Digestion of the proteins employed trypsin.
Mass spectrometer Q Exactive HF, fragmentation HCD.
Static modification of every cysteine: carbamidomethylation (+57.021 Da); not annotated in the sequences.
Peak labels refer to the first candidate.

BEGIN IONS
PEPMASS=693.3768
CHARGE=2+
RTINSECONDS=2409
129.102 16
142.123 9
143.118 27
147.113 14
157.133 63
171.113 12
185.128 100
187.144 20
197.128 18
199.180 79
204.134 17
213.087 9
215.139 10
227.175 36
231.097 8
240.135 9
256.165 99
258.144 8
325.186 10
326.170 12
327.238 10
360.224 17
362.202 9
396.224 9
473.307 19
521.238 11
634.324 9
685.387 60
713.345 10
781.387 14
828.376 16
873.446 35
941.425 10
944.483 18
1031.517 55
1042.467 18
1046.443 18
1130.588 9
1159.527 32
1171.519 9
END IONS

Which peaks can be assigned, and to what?
129.102 is y(1)-H2O | 143.118 is int(AV-CO) | 147.113 is y(1) | 157.133 is a(2) | 171.113 is int(AV) | 185.128 is b(2) | 204.134 is y(2) | 213.087 is int(PD) | 240.135 is int(AVS-H2O) | 256.165 is b(3) | 258.144 is int(AVS) | 326.170 is int(PDL) | 360.224 is y(4) | 473.307 is y(5) | 685.387 is y(7) | 873.446 is y(9) | 944.483 is y(10) | 1031.517 is y(11) | 1130.588 is y(12)

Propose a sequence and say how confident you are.
AIAVSAGMPDLGVGK
How sure: 99%
Another precursor seems to contribute: LTETCFLDCVK (2+, m/z 693.32): 215.139 is b(2) | 521.238 is y(4) | 634.324 is y(5) | 781.387 is y(6) | 941.425 is y(7) | 1042.467 is y(8)